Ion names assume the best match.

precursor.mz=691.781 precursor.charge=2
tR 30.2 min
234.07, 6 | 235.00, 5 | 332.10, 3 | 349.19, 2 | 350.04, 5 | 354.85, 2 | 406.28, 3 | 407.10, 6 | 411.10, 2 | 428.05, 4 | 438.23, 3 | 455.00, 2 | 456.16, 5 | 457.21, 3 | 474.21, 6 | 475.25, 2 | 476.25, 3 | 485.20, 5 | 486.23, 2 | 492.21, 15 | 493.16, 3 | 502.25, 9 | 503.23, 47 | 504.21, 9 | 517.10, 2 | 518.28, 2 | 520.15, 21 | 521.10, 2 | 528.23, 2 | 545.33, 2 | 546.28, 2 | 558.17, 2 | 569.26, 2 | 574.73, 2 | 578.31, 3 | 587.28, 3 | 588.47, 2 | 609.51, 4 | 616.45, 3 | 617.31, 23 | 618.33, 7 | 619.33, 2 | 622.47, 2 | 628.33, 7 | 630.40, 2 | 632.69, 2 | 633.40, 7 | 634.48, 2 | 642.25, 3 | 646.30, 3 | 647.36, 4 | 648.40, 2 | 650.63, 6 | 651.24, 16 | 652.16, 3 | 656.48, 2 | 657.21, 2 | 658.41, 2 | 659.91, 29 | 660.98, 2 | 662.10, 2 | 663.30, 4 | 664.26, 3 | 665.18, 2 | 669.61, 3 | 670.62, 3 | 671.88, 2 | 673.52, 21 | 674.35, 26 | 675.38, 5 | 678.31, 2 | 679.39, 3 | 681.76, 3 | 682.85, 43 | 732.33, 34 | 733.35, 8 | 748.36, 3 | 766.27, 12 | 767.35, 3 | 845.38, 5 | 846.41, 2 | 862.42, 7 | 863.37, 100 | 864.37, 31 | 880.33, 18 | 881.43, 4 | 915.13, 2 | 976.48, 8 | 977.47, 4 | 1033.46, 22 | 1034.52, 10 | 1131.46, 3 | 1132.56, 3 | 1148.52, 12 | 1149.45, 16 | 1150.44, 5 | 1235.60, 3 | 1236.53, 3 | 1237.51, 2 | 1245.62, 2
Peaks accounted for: y2 234.07; y3 349.19; y4 406.28; y5 503.23; y6 617.31; y7 732.33; y8 863.37; y9 976.48; y10 1033.46; y11 1148.52; y12 1235.60; b3 350.04; b4 407.10; b5 520.15; b6 651.24; b7 766.27; b8 880.33; b11 1149.45; b12 1236.53; y5-H2O 485.20; y8-H2O 845.38; b5-H2O 502.25; b7-H2O 748.36; a5 492.21; precursor-H2O++ 682.85; y5 13C 504.21; b5 13C 521.10; b6 13C 652.16; y7 13C 733.35; b7 13C 767.35; y8 13C 864.37; b8 13C 881.43; y10 13C 1034.52; b11 13C 1150.44; b12 13C 1237.51
Potential peptides:
- M(+15.99)SN(+0.98)GIMDNPGDSK (confidence 99%)
PTMs: oxidation on M1 and deamidation on N3; Theoretical neutral mass: 1381.5490 Da; Backbone bonds with an ion: 12 of 12; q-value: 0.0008; Protein match: Diaminopimelate decarboxylase (SAMN02745229_00903, A0A1M5W4P7); Species: Butyrivibrio fibrisolvens

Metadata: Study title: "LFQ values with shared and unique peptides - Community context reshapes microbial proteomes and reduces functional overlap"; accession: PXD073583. Sample conditions: medium: YCFA medium. Cleaved with trypsin. Fragmentation | CID. Low-resolution MS/MS; allow 0.5 m/z on fragment masses.